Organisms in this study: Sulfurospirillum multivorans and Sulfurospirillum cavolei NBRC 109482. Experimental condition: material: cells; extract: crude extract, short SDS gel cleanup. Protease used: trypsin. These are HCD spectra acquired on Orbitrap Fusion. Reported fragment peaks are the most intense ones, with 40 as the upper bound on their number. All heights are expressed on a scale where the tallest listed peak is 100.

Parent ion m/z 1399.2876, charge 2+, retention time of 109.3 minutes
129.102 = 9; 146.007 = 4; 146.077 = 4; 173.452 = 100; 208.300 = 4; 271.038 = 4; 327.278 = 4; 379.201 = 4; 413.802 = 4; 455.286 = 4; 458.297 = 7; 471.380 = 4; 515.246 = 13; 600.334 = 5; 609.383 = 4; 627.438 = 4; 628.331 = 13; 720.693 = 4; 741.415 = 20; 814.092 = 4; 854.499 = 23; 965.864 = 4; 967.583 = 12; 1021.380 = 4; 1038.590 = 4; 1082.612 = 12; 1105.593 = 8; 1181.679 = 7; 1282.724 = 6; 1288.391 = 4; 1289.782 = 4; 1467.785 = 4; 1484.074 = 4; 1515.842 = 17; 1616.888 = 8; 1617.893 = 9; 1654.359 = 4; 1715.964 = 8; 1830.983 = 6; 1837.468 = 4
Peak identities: 129.102 is y1-H2O, 379.201 is y3, 455.286 is int. DILL, 515.246 is b5, 600.334 is a6, 628.331 is b6, 741.415 is b7, 854.499 is b8, 967.583 is b9, 1082.612 is b10, 1105.593 is y11, 1181.679 is b11, 1282.724 is b12, 1515.842 is y15, 1616.888 is y16, 1617.893 is y16 isotope, 1715.964 is y17, 1830.983 is y18
Assignment: GDVKDILLLDVTPLSLGIETLGGVMTK
Reliability: 90%
Molecular formula: C125H217N29O40S
Error: +1.7 ppm
Explained intensity: 50%
From protein: Chaperone protein DnaK (dnaK, A0AA86AMD5)
Position in protein: 378-404
Stretches of unproven order: G1-D5, P13-L16, G17-V24, M25-K27